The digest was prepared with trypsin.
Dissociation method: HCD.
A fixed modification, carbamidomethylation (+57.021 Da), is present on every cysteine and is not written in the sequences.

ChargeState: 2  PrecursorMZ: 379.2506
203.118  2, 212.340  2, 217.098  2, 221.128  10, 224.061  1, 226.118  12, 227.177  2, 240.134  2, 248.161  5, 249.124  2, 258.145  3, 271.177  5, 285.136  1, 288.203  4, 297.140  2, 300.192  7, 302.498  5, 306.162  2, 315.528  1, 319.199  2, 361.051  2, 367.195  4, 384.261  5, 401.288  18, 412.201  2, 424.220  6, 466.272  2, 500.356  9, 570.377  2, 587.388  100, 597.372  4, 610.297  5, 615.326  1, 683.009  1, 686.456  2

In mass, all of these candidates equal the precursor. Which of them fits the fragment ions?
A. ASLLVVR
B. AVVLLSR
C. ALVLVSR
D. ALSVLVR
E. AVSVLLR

E fits best. How many b and y ions match? 1 for A, 2 for B, 1 for C, 1 for D and 6 for E.

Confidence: 0.99
Peak annotations:
LL internal: 227.177
b3-H2O: 240.134
b3: 258.145
y2-NH3: 271.177
y2: 288.203
SVL internal: 300.192
y3-NH3: 384.261
y3: 401.288
y4: 500.356
y5: 587.388
y6: 686.456